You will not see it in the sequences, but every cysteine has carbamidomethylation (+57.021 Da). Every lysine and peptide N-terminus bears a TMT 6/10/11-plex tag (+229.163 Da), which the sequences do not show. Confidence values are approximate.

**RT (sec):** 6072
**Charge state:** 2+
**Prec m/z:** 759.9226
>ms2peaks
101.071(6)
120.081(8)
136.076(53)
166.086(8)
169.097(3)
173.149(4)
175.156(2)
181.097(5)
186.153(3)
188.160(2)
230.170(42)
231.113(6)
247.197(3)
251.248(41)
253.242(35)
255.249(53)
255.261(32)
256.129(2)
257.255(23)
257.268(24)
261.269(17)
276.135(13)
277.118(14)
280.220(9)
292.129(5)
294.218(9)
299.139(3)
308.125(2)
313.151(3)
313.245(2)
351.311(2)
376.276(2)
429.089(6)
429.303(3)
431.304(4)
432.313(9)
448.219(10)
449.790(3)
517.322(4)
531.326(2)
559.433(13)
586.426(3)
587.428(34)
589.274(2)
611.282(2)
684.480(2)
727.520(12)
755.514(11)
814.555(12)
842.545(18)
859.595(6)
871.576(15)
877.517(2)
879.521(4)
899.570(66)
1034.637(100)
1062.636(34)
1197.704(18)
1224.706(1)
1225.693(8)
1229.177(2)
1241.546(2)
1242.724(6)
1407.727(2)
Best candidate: KPASGYYQF
Confidence: very strong
Other contenders: n/a
Formula: C67[13C]8H109N13[15N]2O18 | Matched intensity: 58% | Backbone bonds with an ion: 8 of 8 | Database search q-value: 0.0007 | Observed mass: 1517.831 Da | Residues whose order the peaks leave open: none
Fragment annotation:
101.071	Imm-Q
120.081	Imm-F
136.076	Imm-Y
166.086	y1
230.170	whole tag
256.129	internal-PAS
276.135	y2-H2O
277.118	y2-NH3
308.125	internal-SGY
313.151	internal-PASG
559.433	a1
587.428	b1
684.480	b2
727.520	a3
755.514	b3
814.555	a4
842.545	b4
871.576	a5
899.570	b5
1034.637	a6
1062.636	b6
1197.704	a7
1225.693	b7

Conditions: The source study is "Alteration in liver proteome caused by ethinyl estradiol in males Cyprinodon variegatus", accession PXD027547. Sampled organism(s): Cyprinodon variegatus. Sample details: run type: fraction series; material: liver; sex: male; TMT mix: 5 ethinyl estradiol 100 ng/L pools and 5 solvent control (DMSO) pools; time: 7 days exposure. Enzymatic digestion was performed using trypsin. What were the spectra measured on? LTQ Orbitrap Elite.